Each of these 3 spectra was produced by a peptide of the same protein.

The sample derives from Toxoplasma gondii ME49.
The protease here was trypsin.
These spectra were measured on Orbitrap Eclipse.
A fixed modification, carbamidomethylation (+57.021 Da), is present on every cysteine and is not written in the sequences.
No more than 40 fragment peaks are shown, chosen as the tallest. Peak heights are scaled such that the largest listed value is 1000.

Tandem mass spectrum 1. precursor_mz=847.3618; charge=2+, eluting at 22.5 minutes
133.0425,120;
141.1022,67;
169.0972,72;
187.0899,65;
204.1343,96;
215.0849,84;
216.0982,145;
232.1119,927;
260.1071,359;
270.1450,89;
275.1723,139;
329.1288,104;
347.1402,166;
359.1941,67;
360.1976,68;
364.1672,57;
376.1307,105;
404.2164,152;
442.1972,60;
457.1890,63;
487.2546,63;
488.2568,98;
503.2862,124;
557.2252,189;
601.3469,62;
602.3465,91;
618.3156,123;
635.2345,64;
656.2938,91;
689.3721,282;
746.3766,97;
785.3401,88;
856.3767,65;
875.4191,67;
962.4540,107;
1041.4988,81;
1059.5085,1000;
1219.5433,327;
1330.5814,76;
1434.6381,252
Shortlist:
1) CVSQCPSEQDVEAGK [0.99]
Peak identities: a1 (133.0425); y2 (204.1343); int. SQ (216.0982); a2 (232.1119); b2 (260.1071); y3 (275.1723); b3-H2O (329.1288); b3 (347.1402); int. SQC (376.1307); y4 (404.2164); int. PSEQ (442.1972); b4-H2O (457.1890); y5 (503.2862); int. PSEQD (557.2252); y6 (618.3156); b5 (635.2345); int. PSEQDV (656.2938); y7 (746.3766); y8 (875.4191); y9 (962.4540); y10-H2O (1041.4988); y10 (1059.5085); y11 (1219.5433); y12-NH3 (1330.5814); y13 (1434.6381)

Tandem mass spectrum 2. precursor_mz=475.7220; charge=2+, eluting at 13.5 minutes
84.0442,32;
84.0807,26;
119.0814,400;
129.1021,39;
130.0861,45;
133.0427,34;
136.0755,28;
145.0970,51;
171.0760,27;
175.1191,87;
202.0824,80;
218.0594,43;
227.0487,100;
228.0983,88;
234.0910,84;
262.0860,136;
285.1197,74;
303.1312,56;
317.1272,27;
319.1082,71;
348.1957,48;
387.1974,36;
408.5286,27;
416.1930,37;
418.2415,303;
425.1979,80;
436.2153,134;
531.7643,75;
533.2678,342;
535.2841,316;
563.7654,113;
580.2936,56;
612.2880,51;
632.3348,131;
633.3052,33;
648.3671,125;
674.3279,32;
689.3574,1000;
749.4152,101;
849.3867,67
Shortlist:
1) TCGVDGSVR [0.99]
Peak identities: C(cam) immonium (133.0427); y1 (175.1191); int. CG (218.0594); a2 (234.0910); b2 (262.0860); int. CGV (317.1272); b3 (319.1082); y8-H2O^2 (416.1930); y4 (418.2415); y8^2 (425.1979); y5 (533.2678); y6 (632.3348); y7 (689.3574); y8 (849.3867)
Probable co-eluting peptide: SNTIVSSSR (2+), giving b2 (202.0824); b3 (303.1312); y4 (436.2153); y5 (535.2841); y6 (648.3671); y7 (749.4152)

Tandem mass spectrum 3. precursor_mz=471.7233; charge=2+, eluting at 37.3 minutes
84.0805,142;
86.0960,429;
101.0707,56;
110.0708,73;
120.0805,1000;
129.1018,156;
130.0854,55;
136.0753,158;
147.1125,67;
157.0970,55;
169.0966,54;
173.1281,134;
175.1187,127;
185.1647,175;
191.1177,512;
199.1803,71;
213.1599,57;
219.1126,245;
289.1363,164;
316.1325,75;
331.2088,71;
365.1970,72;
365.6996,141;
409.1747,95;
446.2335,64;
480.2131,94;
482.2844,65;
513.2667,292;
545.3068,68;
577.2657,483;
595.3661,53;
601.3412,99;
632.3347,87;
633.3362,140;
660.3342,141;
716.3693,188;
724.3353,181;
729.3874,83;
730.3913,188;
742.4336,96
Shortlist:
1) AFFPAM(+15.99)DK [0.99]
Peak identities: K-NH3 immonium (84.0805); F immonium (120.0805); y1-H2O (129.1018); y1-NH3 (130.0854); y1 (147.1125); int. PA (169.0966); a2 (191.1177); b2 (219.1126); y5^2 (289.1363); int. PAM(+15.99) (316.1325); y3 (409.1747); y4 (480.2131); y5-CH4SO (513.2667); y5 (577.2657); y6-CH4SO (660.3342); y6 (724.3353)

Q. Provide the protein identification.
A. Choline transporter-like protein (TGME49_220930, S8FAW6).

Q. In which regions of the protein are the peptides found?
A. TCGVDGSVR (119-127), CVSQCPSEQDVEAGK (152-166), AFFPAMDK (551-558).

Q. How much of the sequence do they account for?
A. covered=32; length=687 residues; coverage=5%